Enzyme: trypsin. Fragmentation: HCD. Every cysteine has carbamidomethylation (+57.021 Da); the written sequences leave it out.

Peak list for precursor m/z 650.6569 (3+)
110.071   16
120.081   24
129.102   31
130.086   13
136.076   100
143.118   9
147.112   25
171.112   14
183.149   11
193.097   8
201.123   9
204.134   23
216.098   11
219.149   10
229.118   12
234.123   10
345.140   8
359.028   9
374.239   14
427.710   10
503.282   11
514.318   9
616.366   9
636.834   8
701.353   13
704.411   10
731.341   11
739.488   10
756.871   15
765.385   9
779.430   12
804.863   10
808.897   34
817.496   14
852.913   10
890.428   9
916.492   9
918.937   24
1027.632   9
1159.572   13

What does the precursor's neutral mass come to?
The m/z less the proton mass (1.00728), all multiplied by 3, is 1948.949 Da.

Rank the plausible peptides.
{"LGYSQEIENHYIEGLGK": "almost certain, 99%"}

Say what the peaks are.
147.112 -> y1, 204.134 -> y2, 374.239 -> y4, 503.282 -> y5, 616.366 -> y6, 779.430 -> y7, 916.492 -> y8, 1159.572 -> y10, 636.834 -> y11(2+), 701.353 -> y12(2+), 765.385 -> y13(2+), 808.897 -> y14(2+), 890.428 -> y15(2+), 918.937 -> y16(2+), 171.112 -> b2, 129.102 -> y1-H2O, 130.086 -> y1-NH3, 756.871 -> y13-NH3(2+), 143.118 -> a2, 216.098 -> int(SQ), 345.140 -> int(SQE), 110.071 -> imm(H), 136.076 -> imm(Y)

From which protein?
NACHT and WD repeat domain-containing protein 2 (NWD2, Q9ULI1), residues 328 to 344.

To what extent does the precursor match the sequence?
Taking 650.6583 as the calculated m/z, the error equals -2.1 ppm.

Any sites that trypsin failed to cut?
Missed cleavages: none.

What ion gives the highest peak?
m/z 136.076 corresponds to imm(Y), i.e. the immonium ion of tyrosine.